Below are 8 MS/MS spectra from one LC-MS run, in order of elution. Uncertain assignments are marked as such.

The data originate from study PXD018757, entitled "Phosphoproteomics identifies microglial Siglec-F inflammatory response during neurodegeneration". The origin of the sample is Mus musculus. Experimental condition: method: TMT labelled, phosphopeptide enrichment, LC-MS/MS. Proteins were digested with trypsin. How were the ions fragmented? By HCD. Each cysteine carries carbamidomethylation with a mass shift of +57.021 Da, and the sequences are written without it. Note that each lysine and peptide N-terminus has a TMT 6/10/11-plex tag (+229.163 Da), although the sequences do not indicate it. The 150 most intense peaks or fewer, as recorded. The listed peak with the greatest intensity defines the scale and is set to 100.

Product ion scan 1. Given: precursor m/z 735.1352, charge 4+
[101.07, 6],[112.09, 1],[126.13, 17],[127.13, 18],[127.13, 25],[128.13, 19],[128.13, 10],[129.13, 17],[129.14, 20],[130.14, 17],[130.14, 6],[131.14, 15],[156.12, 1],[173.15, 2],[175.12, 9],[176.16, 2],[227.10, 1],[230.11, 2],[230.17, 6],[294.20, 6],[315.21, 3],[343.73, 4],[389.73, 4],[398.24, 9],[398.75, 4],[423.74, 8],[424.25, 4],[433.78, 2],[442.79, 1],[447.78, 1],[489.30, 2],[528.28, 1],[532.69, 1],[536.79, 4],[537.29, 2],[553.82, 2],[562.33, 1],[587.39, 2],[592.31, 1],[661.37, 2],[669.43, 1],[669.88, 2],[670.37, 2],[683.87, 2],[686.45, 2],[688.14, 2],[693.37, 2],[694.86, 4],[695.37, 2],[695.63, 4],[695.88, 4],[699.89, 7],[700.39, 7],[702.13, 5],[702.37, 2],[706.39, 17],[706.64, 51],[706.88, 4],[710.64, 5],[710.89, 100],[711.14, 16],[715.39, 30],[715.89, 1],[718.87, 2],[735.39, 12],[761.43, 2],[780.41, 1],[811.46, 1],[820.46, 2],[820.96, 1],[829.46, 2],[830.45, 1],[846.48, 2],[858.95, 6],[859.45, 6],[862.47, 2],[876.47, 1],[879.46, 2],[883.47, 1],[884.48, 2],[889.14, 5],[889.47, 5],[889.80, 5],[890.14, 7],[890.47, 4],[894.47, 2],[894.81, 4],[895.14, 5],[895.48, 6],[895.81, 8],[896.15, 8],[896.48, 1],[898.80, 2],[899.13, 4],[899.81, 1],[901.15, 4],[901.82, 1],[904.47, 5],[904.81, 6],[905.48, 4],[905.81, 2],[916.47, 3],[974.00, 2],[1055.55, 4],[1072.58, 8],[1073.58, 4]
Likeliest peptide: SRRPS[Phospho]VTQGTGLSTQPECGPKR
Match confidence: 75%
Competing matches: S[Phospho]RRPSVTQGTGLSTQPECGPKR (25%)
The doubt is over which residue is modified.
Ions assigned (top candidate): 127.13 reporter, 129.14 reporter, 128.13 reporter, 127.13 reporter, 129.13 reporter, 130.14 reporter, 126.13 reporter, 131.14 reporter, 128.13 reporter, 398.24 b5-H3PO4²⁺, 175.12 y1, 1072.58 y7, 423.74 y5²⁺, 101.07 immonium Q, 230.17 cleaved tag, 858.95 y14²⁺, 859.45 y14²⁺ 13C, 130.14 reporter, 710.64 prec-H3PO4⁴⁺, 1055.55 y7-NH3, 536.79 y7²⁺, 1073.58 y7 13C, 398.75 b5-H3PO4²⁺ 13C, 694.86 y10²⁺, 343.73 y4²⁺, 424.25 y5²⁺ 13C, 315.21 b3²⁺, 820.46 b14-H3PO4²⁺, 829.46 y5-NH3, 695.37 y10²⁺ 13C, 670.37 b11-H3PO4²⁺ 13C, 686.45 y4, 669.88 b11-H3PO4²⁺, 718.87 b11²⁺, 537.29 y7²⁺ 13C, 846.48 y5, 669.43 y4-NH3, 820.96 b14-H3PO4²⁺ 13C, 562.33 b8-H3PO4²⁺, 592.31 y8-NH3²⁺, 447.78 b6-H3PO4²⁺, 528.28 y7-NH3²⁺, 112.09 immonium R-NH3

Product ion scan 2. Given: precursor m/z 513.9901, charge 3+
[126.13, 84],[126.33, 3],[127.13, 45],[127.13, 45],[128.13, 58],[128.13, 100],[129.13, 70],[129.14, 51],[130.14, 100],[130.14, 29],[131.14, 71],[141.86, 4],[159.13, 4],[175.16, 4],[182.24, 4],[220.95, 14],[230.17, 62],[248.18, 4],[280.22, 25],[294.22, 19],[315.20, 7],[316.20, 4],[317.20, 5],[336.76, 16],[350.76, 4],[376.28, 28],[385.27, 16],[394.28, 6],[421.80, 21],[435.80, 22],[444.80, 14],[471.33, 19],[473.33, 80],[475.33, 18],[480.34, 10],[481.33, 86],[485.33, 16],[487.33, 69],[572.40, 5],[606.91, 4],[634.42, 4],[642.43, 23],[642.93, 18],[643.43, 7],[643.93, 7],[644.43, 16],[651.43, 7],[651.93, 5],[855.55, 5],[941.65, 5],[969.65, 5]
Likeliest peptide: KLS[Phospho]TVPK
Match confidence: 55%
Competing matches: KLST[Phospho]VPK (40%)
The doubt is over which residue is modified.
Ions assigned (top candidate): 128.13 reporter, 130.14 reporter, 481.33 prec-H3PO4³⁺, 126.13 reporter, 473.33 y2, 131.14 reporter, 129.13 reporter, 230.17 cleaved tag, 128.13 reporter, 129.14 reporter, 127.13 reporter, 127.13 reporter, 130.14 reporter, 376.28 y1, 435.80 b4-H3PO4²⁺, 294.22 b1²⁺, 385.27 b3-H3PO4²⁺, 485.33 b5-H3PO4²⁺, 969.65 b5-H3PO4, 572.40 y3, 855.55 y6-H3PO4, 350.76 b2²⁺

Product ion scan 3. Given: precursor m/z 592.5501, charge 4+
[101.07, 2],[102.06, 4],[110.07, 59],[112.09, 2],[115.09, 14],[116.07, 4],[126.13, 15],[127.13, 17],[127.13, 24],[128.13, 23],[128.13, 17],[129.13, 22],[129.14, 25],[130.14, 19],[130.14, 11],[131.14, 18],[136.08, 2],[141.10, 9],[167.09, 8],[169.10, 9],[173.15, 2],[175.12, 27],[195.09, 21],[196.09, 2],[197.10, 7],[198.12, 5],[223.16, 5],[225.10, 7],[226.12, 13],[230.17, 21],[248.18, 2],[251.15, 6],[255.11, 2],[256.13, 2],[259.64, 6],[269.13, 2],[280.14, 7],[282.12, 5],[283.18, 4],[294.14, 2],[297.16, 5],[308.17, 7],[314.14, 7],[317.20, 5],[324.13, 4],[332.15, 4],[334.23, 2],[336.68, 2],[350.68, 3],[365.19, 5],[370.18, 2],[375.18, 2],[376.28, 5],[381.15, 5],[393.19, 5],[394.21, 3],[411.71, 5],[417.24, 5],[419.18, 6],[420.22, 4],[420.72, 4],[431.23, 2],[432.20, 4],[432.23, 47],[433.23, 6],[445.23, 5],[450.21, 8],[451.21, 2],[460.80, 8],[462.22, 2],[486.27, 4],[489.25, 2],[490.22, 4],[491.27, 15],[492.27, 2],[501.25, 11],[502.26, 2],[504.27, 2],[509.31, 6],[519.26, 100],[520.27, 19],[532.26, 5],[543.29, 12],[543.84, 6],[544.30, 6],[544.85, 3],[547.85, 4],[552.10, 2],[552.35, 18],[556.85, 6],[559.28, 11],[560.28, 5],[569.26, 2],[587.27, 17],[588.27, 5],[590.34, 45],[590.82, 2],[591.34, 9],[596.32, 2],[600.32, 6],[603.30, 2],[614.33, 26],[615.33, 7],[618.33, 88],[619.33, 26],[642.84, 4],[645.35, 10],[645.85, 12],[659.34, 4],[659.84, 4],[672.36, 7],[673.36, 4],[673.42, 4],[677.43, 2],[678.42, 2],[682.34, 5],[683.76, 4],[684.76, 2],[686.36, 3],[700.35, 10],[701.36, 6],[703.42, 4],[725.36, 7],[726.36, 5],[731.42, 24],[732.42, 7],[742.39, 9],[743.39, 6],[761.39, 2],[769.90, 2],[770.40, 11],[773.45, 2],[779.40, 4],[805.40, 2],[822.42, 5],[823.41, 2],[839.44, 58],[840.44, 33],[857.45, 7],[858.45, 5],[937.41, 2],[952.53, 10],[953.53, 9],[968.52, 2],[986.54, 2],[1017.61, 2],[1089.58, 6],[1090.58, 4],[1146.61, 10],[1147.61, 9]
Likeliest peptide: SDSVLPASHGHLPQAGS[Phospho]LER
Match confidence: 99%
Competing matches: none
Ions assigned: 519.26 b3, 618.33 b4, 110.07 immonium H, 839.44 y8-H3PO4, 432.23 b2, 590.34 a4, 840.44 y8-H3PO4 13C, 175.12 y1, 619.33 b4 13C, 614.33 y6-H3PO4, 129.14 reporter, 127.13 reporter, 731.42 b5, 128.13 reporter, 129.13 reporter, 230.17 cleaved tag, 195.09 internal-HG, 130.14 reporter, 520.27 b3 13C, 131.14 reporter, 587.27 internal-PASHGH, 128.13 reporter, 127.13 reporter, 491.27 a3, 126.13 reporter, 226.12 internal-PQ, 543.29 y5-H3PO4, 130.14 reporter, 501.25 b3-H2O, 1146.61 y11-H3PO4, 952.53 y9-H3PO4, 591.34 a4 13C, 953.53 y9-H3PO4 13C, 742.39 y7-H3PO4, 169.10 internal-PA, 1147.61 y11-H3PO4 13C, 141.10 internal-PA-CO, 167.09 internal-HG-CO, 450.21 internal-PASHG, 225.10 internal-SH, 615.33 y6-H3PO4 13C, 732.42 b5 13C, 308.17 internal-GHL, 197.10 internal-SH-CO, 544.30 y5-H3PO4 13C, 433.23 b2 13C, 419.18 internal-SHGH, 1089.58 y10-H3PO4, 743.39 y7-H3PO4 13C, 600.32 b4-H2O, 251.15 internal-HL, 417.24 y3, 393.19 internal-PASH, 282.12 internal-SHG, 317.20 b1, 198.12 internal-PQ-CO, 223.16 internal-HL-CO, 297.16 internal-PQA, 445.23 internal-HGHL, 588.27 internal-PASHGH 13C, 659.84 b11²⁺ 13C, 703.42 a5, 1090.58 y10-H3PO4 13C, 659.34 b11²⁺, 332.15 internal-HGH, 102.06 immonium E, 420.72 y8-H3PO4²⁺ 13C, 420.22 y8-H3PO4²⁺, 486.27 y4-H3PO4, 101.07 immonium Q, 502.26 b3-H2O 13C, 986.54 b8, 492.27 a3 13C, 937.41 y8, 451.21 internal-PASHG 13C, 590.82 b10²⁺, 769.90 y15-H3PO4²⁺, 256.13 internal-PAS, 968.52 b8-H2O, 112.09 immonium R-NH3, 196.09 internal-HG 13C

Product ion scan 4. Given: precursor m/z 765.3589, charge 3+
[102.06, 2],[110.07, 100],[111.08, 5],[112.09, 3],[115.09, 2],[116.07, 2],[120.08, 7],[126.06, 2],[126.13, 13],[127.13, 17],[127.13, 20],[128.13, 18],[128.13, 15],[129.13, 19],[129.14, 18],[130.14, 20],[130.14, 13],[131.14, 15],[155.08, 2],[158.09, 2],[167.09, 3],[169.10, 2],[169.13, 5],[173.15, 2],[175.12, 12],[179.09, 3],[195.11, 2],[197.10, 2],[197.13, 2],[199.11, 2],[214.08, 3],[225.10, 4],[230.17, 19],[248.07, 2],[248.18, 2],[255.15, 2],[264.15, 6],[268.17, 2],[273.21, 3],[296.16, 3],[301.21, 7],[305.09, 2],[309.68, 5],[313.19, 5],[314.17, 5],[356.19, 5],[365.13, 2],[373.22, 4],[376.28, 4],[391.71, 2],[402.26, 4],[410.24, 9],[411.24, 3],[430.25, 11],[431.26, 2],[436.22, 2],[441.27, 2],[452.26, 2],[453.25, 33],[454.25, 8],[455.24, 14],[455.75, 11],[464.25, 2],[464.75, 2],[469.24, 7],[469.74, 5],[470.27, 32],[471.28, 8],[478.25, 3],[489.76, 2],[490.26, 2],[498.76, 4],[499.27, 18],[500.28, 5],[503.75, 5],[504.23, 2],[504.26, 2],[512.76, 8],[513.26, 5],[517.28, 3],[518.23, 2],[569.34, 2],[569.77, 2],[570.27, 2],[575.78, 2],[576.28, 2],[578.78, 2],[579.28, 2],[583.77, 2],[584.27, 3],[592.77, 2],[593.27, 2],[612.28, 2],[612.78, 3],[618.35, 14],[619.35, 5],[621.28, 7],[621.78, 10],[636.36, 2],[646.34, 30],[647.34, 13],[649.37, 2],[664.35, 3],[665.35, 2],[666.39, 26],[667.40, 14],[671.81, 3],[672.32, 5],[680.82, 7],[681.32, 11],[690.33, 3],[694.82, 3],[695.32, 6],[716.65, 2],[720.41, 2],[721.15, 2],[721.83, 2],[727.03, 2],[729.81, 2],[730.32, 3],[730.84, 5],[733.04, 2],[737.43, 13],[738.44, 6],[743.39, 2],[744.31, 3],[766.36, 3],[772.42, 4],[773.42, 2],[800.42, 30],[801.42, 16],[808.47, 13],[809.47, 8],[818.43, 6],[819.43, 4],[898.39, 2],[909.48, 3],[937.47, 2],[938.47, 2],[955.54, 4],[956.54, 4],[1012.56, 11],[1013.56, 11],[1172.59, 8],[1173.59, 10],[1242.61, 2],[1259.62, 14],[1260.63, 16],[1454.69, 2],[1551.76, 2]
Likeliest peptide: AES[Phospho]FPGHSCGFAAPVPPTR
Match confidence: 99%
Competing matches: none
Ions assigned: 110.07 immonium H, 453.25 y4-NH3, 470.27 y4, 800.42 b6-H3PO4, 646.34 b4-H3PO4, 666.39 y6, 130.14 reporter, 127.13 reporter, 230.17 cleaved tag, 129.13 reporter, 128.13 reporter, 129.14 reporter, 499.27 b3-H3PO4, 127.13 reporter, 801.42 b6-H3PO4 13C, 1260.63 y12 13C, 131.14 reporter, 128.13 reporter, 1259.62 y12, 667.40 y6 13C, 647.34 b4-H3PO4 13C, 126.13 reporter, 737.43 y7, 808.47 y8, 130.14 reporter, 175.12 y1, 1012.56 y10, 1013.56 y10 13C, 430.25 b2, 1173.59 y11 13C, 621.78 b10-H3PO4²⁺ 13C, 454.25 y4-NH3 13C, 1172.59 y11, 809.47 y8 13C, 512.76 b8-H3PO4²⁺, 471.28 y4 13C, 621.28 b10-H3PO4²⁺, 301.21 b1, 120.08 immonium F, 469.24 b7-H3PO4²⁺, 738.44 y7 13C, 169.13 internal-PV-CO, 513.26 b8-H3PO4²⁺ 13C, 356.19 y3-NH3, 111.08 immonium H 13C, 469.74 b7-H3PO4²⁺ 13C, 500.28 b3-H3PO4 13C, 402.26 a2, 225.10 internal-HS, 373.22 y3, 956.54 y9 13C, 955.54 y9, 273.21 a1, 690.33 y13-NH3²⁺, 112.09 immonium R-NH3, 296.16 internal-PPT, 694.82 b11-H3PO4²⁺, 248.07 internal-SC, 102.06 immonium E, 898.39 b6, 199.11 internal-PT, 592.77 b9-H3PO4²⁺, 431.26 b2 13C, 937.47 b7-H3PO4, 365.13 internal-CGF, 197.13 internal-PV, 569.34 y5, 305.09 internal-SCG, 452.26 y4-H2O, 743.39 b5-H3PO4, 938.47 b7-H3PO4 13C, 593.27 b9-H3PO4²⁺ 13C, 197.10 internal-HS-CO, 169.10 internal-AP, 720.41 y7-NH3, 1242.61 y12-NH3, 195.11 internal-PP, 518.23 b7²⁺, 158.09 y1-NH3, 649.37 y6-NH3, 268.17 internal-APV, 155.08 internal-PG

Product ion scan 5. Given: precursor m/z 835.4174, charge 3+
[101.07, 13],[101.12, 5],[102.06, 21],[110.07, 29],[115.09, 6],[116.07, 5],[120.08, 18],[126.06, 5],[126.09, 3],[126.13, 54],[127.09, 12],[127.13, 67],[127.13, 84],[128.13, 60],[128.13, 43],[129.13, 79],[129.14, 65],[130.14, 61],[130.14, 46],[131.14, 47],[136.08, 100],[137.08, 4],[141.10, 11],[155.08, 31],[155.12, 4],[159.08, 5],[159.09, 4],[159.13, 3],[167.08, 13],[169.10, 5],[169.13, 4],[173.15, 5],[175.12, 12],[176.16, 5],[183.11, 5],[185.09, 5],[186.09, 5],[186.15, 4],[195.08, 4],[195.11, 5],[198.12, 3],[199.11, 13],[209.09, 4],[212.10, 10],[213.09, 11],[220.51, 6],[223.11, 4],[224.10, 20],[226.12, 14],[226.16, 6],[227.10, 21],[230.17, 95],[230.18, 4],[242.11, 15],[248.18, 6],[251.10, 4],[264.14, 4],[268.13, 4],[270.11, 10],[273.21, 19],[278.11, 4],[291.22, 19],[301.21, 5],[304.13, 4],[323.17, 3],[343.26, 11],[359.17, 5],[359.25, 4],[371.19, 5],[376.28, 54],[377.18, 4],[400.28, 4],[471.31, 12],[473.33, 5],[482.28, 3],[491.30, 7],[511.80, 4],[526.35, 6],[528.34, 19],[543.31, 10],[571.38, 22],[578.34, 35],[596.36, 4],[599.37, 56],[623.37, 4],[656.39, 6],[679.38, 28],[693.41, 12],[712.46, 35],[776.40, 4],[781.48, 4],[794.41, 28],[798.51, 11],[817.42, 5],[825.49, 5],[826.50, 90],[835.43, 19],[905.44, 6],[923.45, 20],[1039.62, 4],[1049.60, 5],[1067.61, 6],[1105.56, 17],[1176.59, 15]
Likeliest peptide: LGAGALNPGSYAS[Phospho]LEDTSDK
Match confidence: 98%
Competing matches: none
Ions assigned: 136.08 immonium Y, 230.17 cleaved tag, 826.50 b7, 127.13 reporter, 129.13 reporter, 127.13 reporter, 129.14 reporter, 130.14 reporter, 128.13 reporter, 599.37 b5, 376.28 y1, 126.13 reporter, 131.14 reporter, 130.14 reporter, 128.13 reporter, 578.34 y3, 712.46 b6, 155.08 internal-PG, 794.41 y5, 679.38 y4, 571.38 a5, 102.06 immonium E, 923.45 y6, 224.10 internal-PGS-H2O, 528.34 b4, 1105.56 y8-H3PO4, 242.11 internal-PGS, 1176.59 y9-H3PO4, 471.31 b3, 127.09 internal-PG-CO, 343.26 b1, 798.51 a7, 212.10 internal-NP, 491.30 y2, 905.44 y6-H2O, 1067.61 b10, 1049.60 b10-H2O, 186.09 internal-GAG, 776.40 y5-H2O, 137.08 immonium Y 13C, 1039.62 a10, 251.10 internal-SY, 223.11 internal-SY-CO, 359.25 y1-NH3, 400.28 b2

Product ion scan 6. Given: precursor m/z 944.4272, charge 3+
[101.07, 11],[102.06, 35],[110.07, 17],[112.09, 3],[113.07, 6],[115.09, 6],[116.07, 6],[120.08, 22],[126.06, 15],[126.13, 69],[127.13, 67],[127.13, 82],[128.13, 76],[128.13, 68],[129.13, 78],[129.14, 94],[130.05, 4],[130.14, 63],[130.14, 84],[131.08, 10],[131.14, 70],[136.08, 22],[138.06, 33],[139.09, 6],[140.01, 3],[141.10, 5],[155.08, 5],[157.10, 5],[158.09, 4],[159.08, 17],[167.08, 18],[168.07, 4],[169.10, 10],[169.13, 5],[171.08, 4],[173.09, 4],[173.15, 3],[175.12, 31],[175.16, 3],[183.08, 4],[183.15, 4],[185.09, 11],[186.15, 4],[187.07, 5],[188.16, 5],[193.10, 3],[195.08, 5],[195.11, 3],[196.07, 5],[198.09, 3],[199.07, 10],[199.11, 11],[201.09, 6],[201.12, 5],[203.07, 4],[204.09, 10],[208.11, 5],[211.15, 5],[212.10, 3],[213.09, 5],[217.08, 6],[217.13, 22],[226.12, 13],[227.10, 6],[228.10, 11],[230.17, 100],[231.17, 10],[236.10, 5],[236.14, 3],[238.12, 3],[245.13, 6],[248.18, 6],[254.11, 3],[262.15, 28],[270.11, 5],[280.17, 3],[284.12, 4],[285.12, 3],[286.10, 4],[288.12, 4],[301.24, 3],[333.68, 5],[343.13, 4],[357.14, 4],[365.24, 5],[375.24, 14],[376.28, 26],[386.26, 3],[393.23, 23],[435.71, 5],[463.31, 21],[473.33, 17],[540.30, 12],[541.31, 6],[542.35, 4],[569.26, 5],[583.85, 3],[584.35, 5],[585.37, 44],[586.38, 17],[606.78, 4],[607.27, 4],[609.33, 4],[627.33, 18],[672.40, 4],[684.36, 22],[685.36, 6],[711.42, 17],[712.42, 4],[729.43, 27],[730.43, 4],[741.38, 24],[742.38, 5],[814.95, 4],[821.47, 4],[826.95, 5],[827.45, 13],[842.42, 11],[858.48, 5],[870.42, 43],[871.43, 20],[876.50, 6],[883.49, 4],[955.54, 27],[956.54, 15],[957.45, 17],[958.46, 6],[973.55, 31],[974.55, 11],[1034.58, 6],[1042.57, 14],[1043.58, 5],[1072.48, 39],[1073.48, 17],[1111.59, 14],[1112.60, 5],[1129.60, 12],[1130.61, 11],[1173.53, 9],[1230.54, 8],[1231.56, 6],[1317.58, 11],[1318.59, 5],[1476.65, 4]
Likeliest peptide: YFSGGESDTGSSAESS[Phospho]PFGSPLLSR
Match confidence: 95%
Competing matches: none
Ions assigned: 230.17 cleaved tag, 129.14 reporter, 130.14 reporter, 127.13 reporter, 129.13 reporter, 128.13 reporter, 131.14 reporter, 126.13 reporter, 128.13 reporter, 127.13 reporter, 130.14 reporter, 585.37 y5, 870.42 b6, 1072.48 b8, 102.06 immonium E, 175.12 y1, 973.55 y9, 262.15 y2, 955.54 y9-H2O, 729.43 y7, 741.38 b5, 393.23 b1, 217.13 internal-PF-CO, 684.36 b4, 136.08 immonium Y, 120.08 immonium F, 871.43 b6 13C, 167.08 internal-SP-H2O, 627.33 b3, 586.38 y5 13C, 711.42 y7-H2O, 957.45 b7, 159.08 internal-TG, 1073.48 b8 13C, 956.54 y9-H2O 13C, 375.24 y3, 1042.57 y10-H3PO4, 540.30 b2, 1129.60 y11-H3PO4, 1317.58 b11, 185.09 internal-SP, 842.42 a6, 974.55 y9 13C, 1130.61 y11-H3PO4 13C, 199.07 internal-ES-H2O, 231.17 cleaved tag 13C, 131.08 internal-TG-CO, 1173.53 b9, 1230.54 b10, 217.08 internal-ES, 245.13 internal-PF, 958.46 b7 13C, 541.31 b2 13C, 876.50 y8, 685.36 b4 13C, 201.09 internal-AE, 270.11 internal-SAE-H2O, 201.12 internal-LS, 1043.58 y10-H3PO4 13C, 211.15 internal-PL, 742.38 b5 13C, 365.24 a1, 858.48 y8-H2O, 157.10 internal-SP-CO, 187.07 internal-GE, 1318.59 b11 13C, 730.43 y7 13C, 183.15 internal-PL-CO, 288.12 internal-SAE, 609.33 b3-H2O, 183.08 internal-AE-H2O, 672.40 y6, 158.09 y1-NH3, 203.07 internal-SD, 712.42 y7-H2O 13C, 173.09 internal-AE-CO, 112.09 immonium R-NH3

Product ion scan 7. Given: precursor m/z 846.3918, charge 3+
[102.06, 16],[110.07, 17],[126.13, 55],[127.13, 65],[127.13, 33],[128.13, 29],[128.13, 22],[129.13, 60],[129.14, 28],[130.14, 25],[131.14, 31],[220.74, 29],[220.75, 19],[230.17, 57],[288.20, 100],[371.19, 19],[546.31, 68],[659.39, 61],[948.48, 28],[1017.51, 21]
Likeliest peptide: SASAISSDSISTSADNFS[Phospho]PDLR
Match confidence: 25%
Competing matches: SASAISSDS[Phospho]ISTSADNFSPDLR (10%); SASAISSDSISTS[Phospho]ADNFSPDLR (10%); SASAISSDSIS[Phospho]TSADNFSPDLR (10%)
The doubt is over which residue is modified.
Ions assigned (top candidate): 288.20 y2, 546.31 b4, 127.13 reporter, 659.39 b5, 129.13 reporter, 230.17 cleaved tag, 126.13 reporter, 127.13 reporter, 131.14 reporter, 128.13 reporter, 129.14 reporter, 948.48 b8, 130.14 reporter, 128.13 reporter, 1017.51 b9-H2O

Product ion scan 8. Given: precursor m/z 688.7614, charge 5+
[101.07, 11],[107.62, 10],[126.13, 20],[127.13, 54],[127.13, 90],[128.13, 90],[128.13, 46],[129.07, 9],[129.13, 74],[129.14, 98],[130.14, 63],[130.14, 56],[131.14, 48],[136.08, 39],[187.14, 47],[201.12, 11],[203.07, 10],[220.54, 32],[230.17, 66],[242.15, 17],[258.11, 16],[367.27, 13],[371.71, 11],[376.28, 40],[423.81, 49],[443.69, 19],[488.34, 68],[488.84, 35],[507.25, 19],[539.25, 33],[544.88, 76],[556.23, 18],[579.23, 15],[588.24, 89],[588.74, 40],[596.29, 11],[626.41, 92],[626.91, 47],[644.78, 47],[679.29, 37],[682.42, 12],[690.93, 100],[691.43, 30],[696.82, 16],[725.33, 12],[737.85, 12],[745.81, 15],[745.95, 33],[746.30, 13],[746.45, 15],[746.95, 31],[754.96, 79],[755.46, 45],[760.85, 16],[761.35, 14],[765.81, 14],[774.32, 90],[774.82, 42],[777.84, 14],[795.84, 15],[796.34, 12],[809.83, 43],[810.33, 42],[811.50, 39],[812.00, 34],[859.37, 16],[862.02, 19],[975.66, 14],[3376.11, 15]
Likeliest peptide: ARS[Phospho]M[Oxidation]DSSDLSDGAVTLQEYLELKK
Match confidence: 85%
Competing matches: ARSM[Oxidation]DS[Phospho]SDLSDGAVTLQEYLELKK (5%); ARSM[Oxidation]DSS[Phospho]DLSDGAVTLQEYLELKK (5%)
The doubt is over which residue is modified.
Ions assigned (top candidate): 690.93 y7²⁺, 129.14 reporter, 626.41 y6²⁺, 127.13 reporter, 774.32 b12²⁺, 128.13 reporter, 588.24 b8²⁺, 754.96 y8²⁺, 544.88 y5²⁺, 129.13 reporter, 488.34 y4²⁺, 230.17 cleaved tag, 130.14 reporter, 130.14 reporter, 127.13 reporter, 423.81 y3²⁺, 131.14 reporter, 644.78 b9²⁺, 626.91 y6²⁺ 13C, 128.13 reporter, 755.46 y8²⁺ 13C, 809.83 b13²⁺, 810.33 b13²⁺ 13C, 774.82 b12²⁺ 13C, 588.74 b8²⁺ 13C, 376.28 y1, 811.50 y9²⁺, 136.08 immonium Y, 679.29 b10-H2O²⁺, 488.84 y4²⁺ 13C, 812.00 y9²⁺ 13C, 539.25 b8-H3PO4²⁺, 745.95 y8-H2O²⁺, 691.43 y7²⁺ 13C, 126.13 reporter, 443.69 b5²⁺, 862.02 y10²⁺, 242.15 internal-LQ, 258.11 internal-QE, 696.82 b11-H3PO4²⁺, 859.37 b14²⁺, 760.85 b13-H3PO4²⁺, 579.23 b8-H2O²⁺, 746.45 y8-H2O²⁺ 13C, 745.81 b11²⁺, 765.81 b12-NH3²⁺, 975.66 y4, 761.35 b13-H3PO4²⁺ 13C, 746.30 b11²⁺ 13C, 367.27 y2²⁺, 725.33 b12-H3PO4²⁺, 682.42 y7-NH3²⁺, 101.07 immonium Q, 201.12 internal-LS, 203.07 internal-DS, 129.07 internal-GA